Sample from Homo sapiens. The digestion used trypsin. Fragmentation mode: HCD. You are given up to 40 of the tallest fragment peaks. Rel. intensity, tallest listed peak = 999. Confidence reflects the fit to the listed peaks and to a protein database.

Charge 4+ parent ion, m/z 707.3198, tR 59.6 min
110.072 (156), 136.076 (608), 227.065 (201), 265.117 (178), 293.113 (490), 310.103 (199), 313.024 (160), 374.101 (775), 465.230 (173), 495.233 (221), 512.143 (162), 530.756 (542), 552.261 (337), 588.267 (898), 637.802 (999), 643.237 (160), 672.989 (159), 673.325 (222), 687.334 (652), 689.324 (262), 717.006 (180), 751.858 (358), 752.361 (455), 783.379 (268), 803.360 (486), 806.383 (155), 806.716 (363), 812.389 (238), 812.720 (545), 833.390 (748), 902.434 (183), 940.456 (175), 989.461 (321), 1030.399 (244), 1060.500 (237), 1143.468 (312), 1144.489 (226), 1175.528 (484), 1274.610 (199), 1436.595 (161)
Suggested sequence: EDM(+15.99)SSLMHTIYEVVDASVNHSSGSSK
Certainty: fairly confident
Mods: oxidation on M3 | Formula: C116H184N32O46S2 | Calculated mass: 2825.2484 Da | Cleavages seen: 16 of 25 | Taxon: Homo sapiens | Precursor neutral mass: 2825.250 Da | Stretches of unproven order: E1-M3, S5-M7, T9-I10, S22-K26
Ions assigned:
| m/z | ion |
|---|---|
| 110.07 | immonium H |
| 136.08 | immonium Y |
| 227.07 | b2-H2O |
| 265.12 | internal-YE-CO |
| 293.11 | internal-YE |
| 374.10 | b3-H2O |
| 465.23 | y5 |
| 495.23 | y10++ |
| 530.76 | y11++ |
| 552.26 | y6 |
| 588.27 | y12++ |
| 637.80 | y13++ |
| 672.99 | y19+++ |
| 673.33 | y19+++ iso1 |
| 687.33 | y14++ |
| 689.32 | y7 |
| 751.86 | y15++ |
| 752.36 | y15++ iso1 |
| 783.38 | y22+++ |
| 803.36 | y8 |
| 812.39 | y23+++ |
| 812.72 | y23+++ iso1 |
| 833.39 | y16++ |
| 902.43 | y9 |
| 940.46 | y18++ |
| 989.46 | y10 |
| 1030.40 | b9-H2O |
| 1060.50 | y11 |
| 1143.47 | b10-H2O |
| 1175.53 | y12 |
| 1274.61 | y13 |